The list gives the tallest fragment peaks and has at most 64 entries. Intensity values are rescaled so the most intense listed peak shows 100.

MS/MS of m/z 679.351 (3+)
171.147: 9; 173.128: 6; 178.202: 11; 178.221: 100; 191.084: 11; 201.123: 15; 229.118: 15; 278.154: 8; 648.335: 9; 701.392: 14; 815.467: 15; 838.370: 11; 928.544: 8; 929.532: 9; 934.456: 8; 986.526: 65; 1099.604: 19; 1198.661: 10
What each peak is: 201.123 = a2, 229.118 = b2, 701.392 = y5, 838.370 = b7, 986.526 = y8, 1099.604 = y9, 1198.661 = y10
Call: IDFSDIM[Oxidation]VLGDINTK[GG]PK
Chance of being right: 0.80
Also possible: IDFSDIM[Oxidation]VLGDINTKPK[GG] - 0.05
Same sequence; the site is what is uncertain.
Species: Homo sapiens
Neutral mass: 2035.031 Da

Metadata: This one is from Homo sapiens. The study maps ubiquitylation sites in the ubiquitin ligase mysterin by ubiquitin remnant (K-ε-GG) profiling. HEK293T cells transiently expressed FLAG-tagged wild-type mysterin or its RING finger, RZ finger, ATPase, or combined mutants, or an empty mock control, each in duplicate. Proteins were subjected to digestion with trypsin. MS2 spectra: HCD, acquired on Orbitrap Fusion Lumos.